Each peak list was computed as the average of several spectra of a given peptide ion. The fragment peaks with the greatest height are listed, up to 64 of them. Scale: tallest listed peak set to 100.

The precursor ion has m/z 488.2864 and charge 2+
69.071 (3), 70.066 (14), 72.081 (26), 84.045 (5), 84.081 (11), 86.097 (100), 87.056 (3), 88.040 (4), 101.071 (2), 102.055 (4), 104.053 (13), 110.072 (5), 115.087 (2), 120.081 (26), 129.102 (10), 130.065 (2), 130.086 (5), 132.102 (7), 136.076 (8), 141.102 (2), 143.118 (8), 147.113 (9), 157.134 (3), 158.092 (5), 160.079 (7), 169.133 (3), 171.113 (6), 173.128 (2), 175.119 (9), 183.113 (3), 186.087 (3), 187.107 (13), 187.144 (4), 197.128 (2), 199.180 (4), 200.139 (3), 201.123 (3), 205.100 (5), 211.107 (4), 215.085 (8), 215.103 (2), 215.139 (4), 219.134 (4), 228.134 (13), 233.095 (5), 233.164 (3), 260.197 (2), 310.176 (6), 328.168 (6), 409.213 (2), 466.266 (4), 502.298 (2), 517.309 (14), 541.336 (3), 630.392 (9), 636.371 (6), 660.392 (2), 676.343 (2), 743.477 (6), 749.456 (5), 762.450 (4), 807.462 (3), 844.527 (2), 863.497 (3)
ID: MTLLGTALR (almost certain)
Mods: none; Elemental formula: C42H78N12O12S; Calculated mass: 974.5583 Da; Bond coverage: 5 of 8; Protein match: Formate-dependent phosphoribosylglycinamide formyltransferase (purT, P33221); Protein positions: 1-9
Ions assigned: L/I immonium (86.097), M immonium (104.053), y1-NH3 (158.092), y1 (175.119), a2 (205.100), b2-H2O (215.085), b2 (233.095), b3-H2O (328.168), y5 (517.309), y6 (630.392), y7 (743.477), y8 (844.527)

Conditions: The sample analysed here came from Escherichia coli. Fragmented by HCD.